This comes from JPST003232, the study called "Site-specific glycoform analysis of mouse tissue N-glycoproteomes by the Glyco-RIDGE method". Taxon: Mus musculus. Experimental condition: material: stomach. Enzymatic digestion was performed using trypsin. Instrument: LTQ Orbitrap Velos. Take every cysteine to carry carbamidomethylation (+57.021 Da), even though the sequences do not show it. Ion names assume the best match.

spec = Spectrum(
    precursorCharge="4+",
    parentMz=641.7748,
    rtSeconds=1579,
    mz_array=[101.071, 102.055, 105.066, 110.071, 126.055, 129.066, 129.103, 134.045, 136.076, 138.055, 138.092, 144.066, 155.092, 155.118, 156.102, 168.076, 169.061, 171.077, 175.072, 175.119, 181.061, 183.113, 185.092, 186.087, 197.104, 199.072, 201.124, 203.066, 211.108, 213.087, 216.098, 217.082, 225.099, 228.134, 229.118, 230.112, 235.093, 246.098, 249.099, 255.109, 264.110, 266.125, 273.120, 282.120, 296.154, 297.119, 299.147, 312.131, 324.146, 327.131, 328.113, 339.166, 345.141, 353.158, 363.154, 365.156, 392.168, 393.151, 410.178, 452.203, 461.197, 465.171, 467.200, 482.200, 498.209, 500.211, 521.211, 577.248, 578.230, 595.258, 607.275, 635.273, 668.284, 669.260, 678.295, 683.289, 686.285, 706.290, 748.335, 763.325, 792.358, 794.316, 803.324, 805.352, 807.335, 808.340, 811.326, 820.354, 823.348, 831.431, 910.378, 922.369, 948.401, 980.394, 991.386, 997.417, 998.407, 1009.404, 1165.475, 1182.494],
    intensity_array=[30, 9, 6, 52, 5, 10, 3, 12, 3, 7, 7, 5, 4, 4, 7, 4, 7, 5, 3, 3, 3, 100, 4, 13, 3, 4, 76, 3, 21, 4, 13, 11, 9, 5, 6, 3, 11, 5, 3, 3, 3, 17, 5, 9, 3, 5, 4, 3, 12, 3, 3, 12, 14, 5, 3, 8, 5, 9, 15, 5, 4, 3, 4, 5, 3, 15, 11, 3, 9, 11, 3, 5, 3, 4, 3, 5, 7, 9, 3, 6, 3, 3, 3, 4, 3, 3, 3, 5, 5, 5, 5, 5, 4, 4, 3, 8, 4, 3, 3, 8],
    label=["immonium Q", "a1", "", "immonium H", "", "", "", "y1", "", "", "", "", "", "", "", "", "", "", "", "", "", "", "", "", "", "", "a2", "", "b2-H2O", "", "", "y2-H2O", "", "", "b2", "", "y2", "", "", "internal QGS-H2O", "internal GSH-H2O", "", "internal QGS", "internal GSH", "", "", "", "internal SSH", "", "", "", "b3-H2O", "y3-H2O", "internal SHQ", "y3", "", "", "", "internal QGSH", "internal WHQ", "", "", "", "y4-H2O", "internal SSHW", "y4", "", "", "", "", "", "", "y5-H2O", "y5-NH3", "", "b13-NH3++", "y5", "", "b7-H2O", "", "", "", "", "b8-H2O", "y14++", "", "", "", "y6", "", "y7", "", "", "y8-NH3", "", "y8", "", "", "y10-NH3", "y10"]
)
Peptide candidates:
1. EVQGSHQGQTDSQGQSSHWHQTD (prob. 0.99)
Mods: none
Precursor mass error: -0.3 ppm
Explained intensity: 47%
Backbone bonds with an ion: 11 of 22
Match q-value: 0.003
Protein's organism: Mus musculus
Measured neutral mass: 2563.070 Da
Order not fixed by the main ion series: E1-V2, Q3-Q9, T10-Q13, G14-Q15